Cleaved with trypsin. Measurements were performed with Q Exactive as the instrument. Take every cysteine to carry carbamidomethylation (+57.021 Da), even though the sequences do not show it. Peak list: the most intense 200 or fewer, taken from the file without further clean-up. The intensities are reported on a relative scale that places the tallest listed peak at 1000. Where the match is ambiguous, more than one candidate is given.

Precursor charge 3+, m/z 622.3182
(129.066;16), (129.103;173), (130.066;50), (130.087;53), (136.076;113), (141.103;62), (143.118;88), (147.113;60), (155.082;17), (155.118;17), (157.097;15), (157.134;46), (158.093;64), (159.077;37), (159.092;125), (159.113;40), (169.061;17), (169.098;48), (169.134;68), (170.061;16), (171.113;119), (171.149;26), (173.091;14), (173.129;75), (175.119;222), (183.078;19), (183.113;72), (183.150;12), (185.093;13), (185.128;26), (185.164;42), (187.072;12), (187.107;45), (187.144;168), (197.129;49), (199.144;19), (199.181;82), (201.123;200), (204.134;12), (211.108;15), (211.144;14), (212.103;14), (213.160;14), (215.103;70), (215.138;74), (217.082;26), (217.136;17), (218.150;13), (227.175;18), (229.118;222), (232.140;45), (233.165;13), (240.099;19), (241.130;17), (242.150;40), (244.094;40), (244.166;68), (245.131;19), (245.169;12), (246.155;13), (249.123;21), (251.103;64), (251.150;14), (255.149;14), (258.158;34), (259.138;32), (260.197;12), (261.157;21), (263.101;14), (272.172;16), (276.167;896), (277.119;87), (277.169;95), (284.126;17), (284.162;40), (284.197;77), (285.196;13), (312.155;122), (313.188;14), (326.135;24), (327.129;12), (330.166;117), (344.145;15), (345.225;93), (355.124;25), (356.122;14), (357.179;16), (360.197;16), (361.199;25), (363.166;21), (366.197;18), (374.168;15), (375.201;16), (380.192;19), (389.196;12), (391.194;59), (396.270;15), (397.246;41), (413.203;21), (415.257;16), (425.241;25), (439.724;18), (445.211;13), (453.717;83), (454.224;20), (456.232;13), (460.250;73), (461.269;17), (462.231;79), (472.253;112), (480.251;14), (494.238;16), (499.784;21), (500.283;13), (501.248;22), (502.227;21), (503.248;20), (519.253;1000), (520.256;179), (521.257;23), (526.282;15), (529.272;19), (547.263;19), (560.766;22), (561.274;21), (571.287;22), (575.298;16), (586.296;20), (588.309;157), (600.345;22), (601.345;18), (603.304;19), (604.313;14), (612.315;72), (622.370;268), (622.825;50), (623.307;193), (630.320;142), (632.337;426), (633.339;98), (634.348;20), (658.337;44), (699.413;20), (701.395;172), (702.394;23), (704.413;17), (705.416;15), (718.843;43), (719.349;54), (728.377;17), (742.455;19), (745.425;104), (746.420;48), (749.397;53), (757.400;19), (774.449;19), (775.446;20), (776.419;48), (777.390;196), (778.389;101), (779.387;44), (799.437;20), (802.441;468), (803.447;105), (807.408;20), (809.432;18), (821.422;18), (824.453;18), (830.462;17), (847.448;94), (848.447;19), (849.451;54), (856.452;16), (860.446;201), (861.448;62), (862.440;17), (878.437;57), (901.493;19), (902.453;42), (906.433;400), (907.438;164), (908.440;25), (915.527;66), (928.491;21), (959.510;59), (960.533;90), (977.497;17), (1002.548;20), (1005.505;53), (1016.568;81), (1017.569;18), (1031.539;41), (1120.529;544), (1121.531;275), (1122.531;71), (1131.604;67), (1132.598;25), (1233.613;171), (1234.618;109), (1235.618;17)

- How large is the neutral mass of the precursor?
  1863.933 Da [(m/z − 1.00728) × 3].

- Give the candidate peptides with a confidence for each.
  TRVDGTFEVDLLGADTR, probability 0.99

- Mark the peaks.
  519.253 = y5, 276.167 = y2, 1120.529 = b10, 632.337 = y6, 906.433 = b8, 1121.531 = b10 13C, 175.119 = y1, 229.118 = int EV, 860.446 = y8, 201.123 = int EV-CO, 777.390 = b7, 520.256 = y5 13C, 1233.613 = b11, 907.438 = b8 13C, 630.320 = b6, 171.113 = int LG, 472.253 = b4, 1234.618 = b11 13C, 745.425 = y7, 778.389 = b7 13C, 633.339 = y6 13C, 277.169 = y2 13C, 143.118 = int LG-CO, 277.119 = int FE, 453.717 = b8^2, 199.181 = int LL-CO, 462.231 = y4, 284.197 = int LLG, 612.315 = b6-H2O, 1122.531 = b10 13C2, 215.103 = int VD, 158.093 = y1-NH3, 861.448 = y8 13C, 391.194 = y3, 959.510 = y9, 878.437 = a8, 1005.505 = b9, 749.397 = a7, 187.107 = int VD-CO, 779.387 = b7 13C2, 244.094 = int GAD, 242.150 = int LGA, 159.077 = int GT, 258.158 = b2, 259.138 = y2-NH3, 217.082 = int DT, 908.440 = b8 13C2, 326.135 = int EVD-H2O, 521.257 = y5 13C2, 560.766 = b10^2, 249.123 = int TF, 502.227 = y5-NH3, 380.192 = b7-H2O^2, 529.272 = b5, 227.175 = int LL, 1235.618 = b11 13C2, 241.130 = b2-NH3, 357.179 = int LGAD, 129.066 = int GA, 344.145 = int EVD, 211.108 = int EV-H2O, 374.168 = y3-NH3, 389.196 = b7^2, 187.072 = int AD

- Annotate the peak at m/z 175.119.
  The ion y1 accounts for m/z 175.119: the last residue (R), charge 1+.

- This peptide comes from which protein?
  Lipoprotein (MXAN_5297, Q1D1M5), residues 59 to 75.

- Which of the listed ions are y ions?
  y1, y2, y3, y4, y5, y6, y7, y8 and y9.

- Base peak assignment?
  The signal at m/z 519.253 corresponds to y5, namely the last 5 residues (GADTR), charge 1+.